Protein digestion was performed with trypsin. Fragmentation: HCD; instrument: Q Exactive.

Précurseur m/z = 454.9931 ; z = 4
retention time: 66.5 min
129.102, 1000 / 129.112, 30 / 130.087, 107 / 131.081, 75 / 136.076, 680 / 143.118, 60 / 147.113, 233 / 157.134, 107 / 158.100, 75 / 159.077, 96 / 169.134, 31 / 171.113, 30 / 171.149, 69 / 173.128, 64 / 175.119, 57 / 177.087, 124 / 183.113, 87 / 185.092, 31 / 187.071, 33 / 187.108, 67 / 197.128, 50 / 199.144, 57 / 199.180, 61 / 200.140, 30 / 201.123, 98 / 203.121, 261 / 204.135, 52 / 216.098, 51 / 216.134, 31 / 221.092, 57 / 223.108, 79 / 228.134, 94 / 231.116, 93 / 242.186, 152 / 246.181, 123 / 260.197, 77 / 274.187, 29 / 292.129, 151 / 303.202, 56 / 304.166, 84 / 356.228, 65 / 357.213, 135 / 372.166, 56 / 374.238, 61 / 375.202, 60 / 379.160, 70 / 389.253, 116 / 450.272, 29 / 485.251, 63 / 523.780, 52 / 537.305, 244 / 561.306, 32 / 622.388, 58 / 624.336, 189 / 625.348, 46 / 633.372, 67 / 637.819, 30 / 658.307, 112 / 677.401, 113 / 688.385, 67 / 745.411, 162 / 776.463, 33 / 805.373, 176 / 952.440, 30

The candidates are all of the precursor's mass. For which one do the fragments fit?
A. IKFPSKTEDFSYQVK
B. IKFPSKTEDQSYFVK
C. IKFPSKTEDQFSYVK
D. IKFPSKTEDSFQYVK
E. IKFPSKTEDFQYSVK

A

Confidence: 0.99
Annotation: 129.102 y(1)-H2O, 130.087 y(1)-NH3, 136.076 Y immonium, 147.113 y(1), 242.186 b(2), 246.181 y(2), 356.228 y(3)-H2O, 357.213 y(3)-NH3, 374.238 y(3), 379.160 SYQ internal, 389.253 b(3), 523.780 b(9)++, 537.305 y(4), 624.336 y(5), 658.307 PSKTED internal